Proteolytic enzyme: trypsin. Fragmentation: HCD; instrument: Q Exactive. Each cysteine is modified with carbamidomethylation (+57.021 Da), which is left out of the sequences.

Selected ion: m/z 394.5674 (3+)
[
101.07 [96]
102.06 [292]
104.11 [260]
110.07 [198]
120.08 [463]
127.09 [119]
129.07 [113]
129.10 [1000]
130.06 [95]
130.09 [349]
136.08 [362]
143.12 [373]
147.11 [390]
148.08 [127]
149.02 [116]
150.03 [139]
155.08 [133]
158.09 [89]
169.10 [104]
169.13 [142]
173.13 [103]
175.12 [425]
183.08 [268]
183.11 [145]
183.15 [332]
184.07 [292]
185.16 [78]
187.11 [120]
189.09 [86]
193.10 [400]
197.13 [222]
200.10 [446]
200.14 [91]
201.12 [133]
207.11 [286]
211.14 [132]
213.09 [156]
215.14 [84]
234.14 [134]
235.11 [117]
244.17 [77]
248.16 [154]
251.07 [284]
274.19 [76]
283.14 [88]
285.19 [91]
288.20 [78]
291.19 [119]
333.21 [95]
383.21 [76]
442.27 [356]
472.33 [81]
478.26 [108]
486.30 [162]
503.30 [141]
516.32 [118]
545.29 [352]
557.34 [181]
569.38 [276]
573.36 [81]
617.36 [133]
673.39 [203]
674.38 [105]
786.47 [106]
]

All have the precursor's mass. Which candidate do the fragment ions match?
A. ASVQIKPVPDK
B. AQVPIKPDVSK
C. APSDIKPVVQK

B, sequence AQVPIKPDVSK. Matches among the b and y ions: 1 for A, 8 for B and 2 for C.

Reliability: 0.99
Labelled peaks: [(147.11, "y1"), (234.14, "y2"), (333.21, "y3"), (545.29, "y5"), (673.39, "y6"), (786.47, "y7"), (442.27, "y8++"), (200.10, "b2"), (129.10, "y1-H2O"), (130.09, "y1-NH3"), (183.08, "b2-NH3"), (101.07, "Imm-Q")]